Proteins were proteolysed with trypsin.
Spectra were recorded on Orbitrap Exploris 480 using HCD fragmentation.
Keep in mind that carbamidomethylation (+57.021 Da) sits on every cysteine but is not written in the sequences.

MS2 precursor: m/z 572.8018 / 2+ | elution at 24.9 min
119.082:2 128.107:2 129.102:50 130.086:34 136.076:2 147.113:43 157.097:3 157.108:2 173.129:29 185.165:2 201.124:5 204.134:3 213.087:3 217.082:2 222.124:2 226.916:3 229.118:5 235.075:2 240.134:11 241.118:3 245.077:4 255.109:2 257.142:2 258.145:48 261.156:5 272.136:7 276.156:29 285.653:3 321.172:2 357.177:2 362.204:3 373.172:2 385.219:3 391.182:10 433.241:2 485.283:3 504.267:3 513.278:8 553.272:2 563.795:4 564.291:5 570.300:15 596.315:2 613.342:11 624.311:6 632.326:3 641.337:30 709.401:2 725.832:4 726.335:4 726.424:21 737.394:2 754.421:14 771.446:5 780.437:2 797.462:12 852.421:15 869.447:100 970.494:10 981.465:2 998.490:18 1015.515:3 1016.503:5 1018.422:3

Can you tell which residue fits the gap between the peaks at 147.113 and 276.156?
Gap 129.043: glutamate (E), residue mass 129.043.

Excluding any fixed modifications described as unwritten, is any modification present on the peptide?
Negative.

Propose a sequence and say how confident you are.
RDLANALDEK
Conf.: confident, 99%

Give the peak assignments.
869.447 = b8; 129.102 = y1-H2O; 258.145 = y2-H2O; 147.113 = y1; 130.086 = y1-NH3; 641.337 = b6; 276.156 = y2; 726.424 = a7; 998.490 = b9; 852.421 = b8-NH3; 570.300 = b5; 754.421 = b7; 613.342 = a6; 970.494 = y9-H2O; 391.182 = y3; 272.136 = b2; 624.311 = b6-NH3; 564.291 = prec-NH3^2; 201.124 = internal DL-CO; 229.118 = internal DL; 245.077 = internal DE; 563.795 = prec-H2O^2; 504.267 = y4; 285.653 = b5^2; 385.219 = b3; 553.272 = b5-NH3; 737.394 = b7-NH3; 255.109 = b2-NH3; 373.172 = y3-H2O; 321.172 = b6^2; 981.465 = b9-NH3; 217.082 = internal DE-CO

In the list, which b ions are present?
b2, b3, b5, b6, b7, b8 and b9.

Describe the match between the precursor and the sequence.
The mass error is +0.6 ppm, as the calculated m/z is 572.8015.